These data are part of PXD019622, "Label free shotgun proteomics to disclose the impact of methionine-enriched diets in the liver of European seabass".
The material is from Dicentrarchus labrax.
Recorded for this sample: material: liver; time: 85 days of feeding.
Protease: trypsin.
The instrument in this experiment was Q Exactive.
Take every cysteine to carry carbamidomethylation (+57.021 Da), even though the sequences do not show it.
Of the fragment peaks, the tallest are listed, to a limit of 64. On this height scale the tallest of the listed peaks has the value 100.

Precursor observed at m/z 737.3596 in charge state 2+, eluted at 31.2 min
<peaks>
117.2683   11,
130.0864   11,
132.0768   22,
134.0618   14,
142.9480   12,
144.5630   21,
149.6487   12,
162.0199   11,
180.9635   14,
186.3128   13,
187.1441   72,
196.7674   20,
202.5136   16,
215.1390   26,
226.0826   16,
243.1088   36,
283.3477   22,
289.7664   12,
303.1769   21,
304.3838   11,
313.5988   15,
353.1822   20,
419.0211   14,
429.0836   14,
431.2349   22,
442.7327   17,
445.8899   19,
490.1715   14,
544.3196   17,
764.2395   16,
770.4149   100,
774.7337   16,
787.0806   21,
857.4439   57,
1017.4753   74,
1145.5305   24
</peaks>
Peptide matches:
#1 TLNQCSPELQQR | very high
PTMs: only the fixed ones | Chemical formula: C59H100N20O22S | Theoretical neutral mass: 1472.7042 Da | Precursor mass error: +0.3 ppm | Bonds covered: 8 of 11 | Neutral mass: 1472.705 Da | Residues the ladder does not order: T1-L2, P7-E8, Q11-R12
Peak identities: 187.14 is a2, 215.14 is b2, 243.11 is NQ internal, 303.18 is y2, 431.23 is y3, 490.17 is NQCS internal, 544.32 is y4, 770.41 is y6, 857.44 is y7, 1017.48 is y8, 1145.53 is y9